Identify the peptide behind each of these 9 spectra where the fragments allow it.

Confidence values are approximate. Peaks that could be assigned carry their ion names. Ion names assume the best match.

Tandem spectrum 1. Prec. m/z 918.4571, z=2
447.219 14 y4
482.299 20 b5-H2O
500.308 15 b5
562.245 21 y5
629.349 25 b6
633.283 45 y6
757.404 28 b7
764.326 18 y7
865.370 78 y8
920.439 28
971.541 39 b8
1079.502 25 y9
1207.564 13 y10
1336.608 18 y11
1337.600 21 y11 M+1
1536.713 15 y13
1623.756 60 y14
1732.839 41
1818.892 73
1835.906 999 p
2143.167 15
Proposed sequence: VISSIEQK[+86.0368]TMADGNEK (confidence 90%)
Chemical formula: C76H130N20O30S
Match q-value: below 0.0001
Residues whose order the peaks leave open: V1-I2, S4-I5, G13-K16

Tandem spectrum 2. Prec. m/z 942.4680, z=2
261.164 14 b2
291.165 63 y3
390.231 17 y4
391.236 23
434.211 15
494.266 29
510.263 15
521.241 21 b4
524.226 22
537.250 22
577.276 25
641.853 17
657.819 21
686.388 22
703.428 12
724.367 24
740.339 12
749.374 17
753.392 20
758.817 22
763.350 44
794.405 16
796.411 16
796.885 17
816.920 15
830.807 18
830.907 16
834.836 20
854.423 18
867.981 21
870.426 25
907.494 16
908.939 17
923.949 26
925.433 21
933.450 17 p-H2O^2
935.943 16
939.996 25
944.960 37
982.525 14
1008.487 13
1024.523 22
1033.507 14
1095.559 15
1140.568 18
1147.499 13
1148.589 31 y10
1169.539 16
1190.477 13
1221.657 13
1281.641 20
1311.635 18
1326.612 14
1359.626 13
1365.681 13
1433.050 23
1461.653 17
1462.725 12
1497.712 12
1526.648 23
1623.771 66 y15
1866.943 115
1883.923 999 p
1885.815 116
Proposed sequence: FIMESGAK[+86.0368]GC[+57.0215]EVVVSGK (confidence 35%)

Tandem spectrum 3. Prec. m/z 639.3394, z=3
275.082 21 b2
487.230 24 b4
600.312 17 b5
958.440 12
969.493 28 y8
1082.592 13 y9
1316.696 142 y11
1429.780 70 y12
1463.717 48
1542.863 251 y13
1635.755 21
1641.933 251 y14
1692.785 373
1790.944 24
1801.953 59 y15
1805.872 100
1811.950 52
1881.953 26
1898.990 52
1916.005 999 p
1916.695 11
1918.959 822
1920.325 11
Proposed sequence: NC[+57.0215]VILPHIGSATYK[+86.0368]TR (confidence 30%)

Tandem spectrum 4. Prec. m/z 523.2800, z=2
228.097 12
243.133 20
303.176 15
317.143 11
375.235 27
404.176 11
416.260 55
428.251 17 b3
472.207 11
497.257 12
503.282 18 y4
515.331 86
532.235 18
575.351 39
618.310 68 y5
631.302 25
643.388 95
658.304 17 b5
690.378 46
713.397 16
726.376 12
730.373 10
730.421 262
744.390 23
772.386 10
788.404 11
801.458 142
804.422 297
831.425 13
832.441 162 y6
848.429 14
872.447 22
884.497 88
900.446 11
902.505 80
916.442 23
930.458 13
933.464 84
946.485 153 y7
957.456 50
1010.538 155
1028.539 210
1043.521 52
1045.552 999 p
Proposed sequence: VNK[+86.0368]DDIQK (confidence 40%)

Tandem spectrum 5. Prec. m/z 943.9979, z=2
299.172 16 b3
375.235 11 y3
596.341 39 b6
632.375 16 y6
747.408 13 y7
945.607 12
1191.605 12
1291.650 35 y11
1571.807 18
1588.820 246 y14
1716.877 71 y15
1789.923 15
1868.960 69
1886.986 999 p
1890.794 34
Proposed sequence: VAQPSITDNK[+86.0368]DGTVTVR (confidence 40%)

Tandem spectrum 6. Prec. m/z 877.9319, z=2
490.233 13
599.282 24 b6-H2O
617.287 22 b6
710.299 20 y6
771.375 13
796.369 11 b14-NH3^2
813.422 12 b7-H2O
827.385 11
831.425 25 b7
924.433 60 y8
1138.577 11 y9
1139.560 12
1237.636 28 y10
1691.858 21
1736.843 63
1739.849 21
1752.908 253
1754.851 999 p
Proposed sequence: MLDGTVK[+86.0368]TIM[+15.9949]VDDSK (confidence 40%)

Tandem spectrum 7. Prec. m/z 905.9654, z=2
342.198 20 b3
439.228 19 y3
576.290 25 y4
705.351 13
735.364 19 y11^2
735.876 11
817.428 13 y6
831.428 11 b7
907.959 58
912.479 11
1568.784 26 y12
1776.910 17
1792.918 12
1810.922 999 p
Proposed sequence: EIVSGMK[+86.0368]YIQHTYR (confidence 35%)

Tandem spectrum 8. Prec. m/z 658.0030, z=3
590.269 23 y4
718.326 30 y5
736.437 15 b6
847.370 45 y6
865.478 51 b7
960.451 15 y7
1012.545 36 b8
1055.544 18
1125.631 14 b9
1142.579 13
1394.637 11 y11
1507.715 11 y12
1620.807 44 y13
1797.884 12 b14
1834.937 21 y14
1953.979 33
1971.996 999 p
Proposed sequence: HK[+86.0368]LLSAEFLEQHYDR (confidence 85%)
Chemical formula: C89H134N24O27
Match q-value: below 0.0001
Residues whose order the peaks leave open: S5-A6, H12-D14

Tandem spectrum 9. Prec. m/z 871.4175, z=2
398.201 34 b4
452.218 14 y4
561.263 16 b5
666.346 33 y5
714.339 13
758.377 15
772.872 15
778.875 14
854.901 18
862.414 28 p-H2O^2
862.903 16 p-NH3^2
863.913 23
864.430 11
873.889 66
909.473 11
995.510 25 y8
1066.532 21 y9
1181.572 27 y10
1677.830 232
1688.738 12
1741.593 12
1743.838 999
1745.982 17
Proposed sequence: TPAQYDASELK[+86.0368]ASM[+15.9949]K (confidence 40%)

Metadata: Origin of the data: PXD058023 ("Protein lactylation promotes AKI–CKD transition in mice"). The sample under study is from Mus musculus. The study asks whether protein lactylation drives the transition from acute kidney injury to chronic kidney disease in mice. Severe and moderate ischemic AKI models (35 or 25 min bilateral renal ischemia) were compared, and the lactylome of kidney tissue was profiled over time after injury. For digestion, trypsin was used. The spectra were recorded on timsTOF Pro. Multiply charged fragments may be listed at their singly charged m/z, since the data were charge-deconvoluted.